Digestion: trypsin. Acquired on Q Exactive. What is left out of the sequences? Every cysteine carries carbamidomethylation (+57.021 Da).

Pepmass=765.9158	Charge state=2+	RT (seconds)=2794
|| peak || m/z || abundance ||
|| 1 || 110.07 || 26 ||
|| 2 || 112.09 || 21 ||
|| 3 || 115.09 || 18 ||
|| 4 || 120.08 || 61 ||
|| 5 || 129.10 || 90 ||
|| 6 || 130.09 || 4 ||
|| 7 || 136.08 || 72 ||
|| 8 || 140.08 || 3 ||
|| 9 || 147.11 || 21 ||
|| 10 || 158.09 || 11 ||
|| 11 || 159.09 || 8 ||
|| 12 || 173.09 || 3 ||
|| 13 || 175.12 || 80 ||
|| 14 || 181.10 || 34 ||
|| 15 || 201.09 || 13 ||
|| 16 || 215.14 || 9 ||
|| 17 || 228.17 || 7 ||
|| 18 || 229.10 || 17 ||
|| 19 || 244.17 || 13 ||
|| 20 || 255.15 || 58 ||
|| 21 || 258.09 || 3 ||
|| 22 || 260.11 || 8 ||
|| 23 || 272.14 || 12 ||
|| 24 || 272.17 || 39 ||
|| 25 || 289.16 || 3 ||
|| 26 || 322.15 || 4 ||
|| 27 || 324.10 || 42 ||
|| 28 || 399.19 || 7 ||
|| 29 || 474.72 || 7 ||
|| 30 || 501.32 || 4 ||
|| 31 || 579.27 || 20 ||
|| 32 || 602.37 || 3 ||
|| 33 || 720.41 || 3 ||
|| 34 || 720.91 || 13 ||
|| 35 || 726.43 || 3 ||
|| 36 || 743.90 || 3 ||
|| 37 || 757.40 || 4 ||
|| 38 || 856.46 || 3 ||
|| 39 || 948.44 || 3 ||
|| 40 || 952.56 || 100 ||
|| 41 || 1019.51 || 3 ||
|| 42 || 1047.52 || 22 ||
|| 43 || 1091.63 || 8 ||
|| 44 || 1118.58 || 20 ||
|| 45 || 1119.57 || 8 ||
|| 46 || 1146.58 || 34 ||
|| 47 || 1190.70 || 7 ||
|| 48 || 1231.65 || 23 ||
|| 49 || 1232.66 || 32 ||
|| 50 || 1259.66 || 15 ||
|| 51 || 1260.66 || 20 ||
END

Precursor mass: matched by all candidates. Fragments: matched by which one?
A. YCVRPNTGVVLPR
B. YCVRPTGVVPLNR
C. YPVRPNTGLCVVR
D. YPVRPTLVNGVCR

YCVRPNTGVVLPR (A).

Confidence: 0.99
Annotation: 112.09 is imm. R-NH3, 136.08 is imm. Y, 158.09 is y1-NH3+, 175.12 is y1+, 255.15 is y2-NH3+, 260.11 is internal CV, 272.17 is y2+, 324.10 is b2+, 474.72 is b8++, 579.27 is b4+, 757.40 is parent-NH3++, 948.44 is b8+, 952.56 is y9+, 1019.51 is a9+, 1047.52 is b9+, 1091.63 is y10-NH3+, 1118.58 is a10+, 1146.58 is b10+, 1190.70 is y11-NH3+, 1259.66 is b11+, 1260.66 is b11+ isotope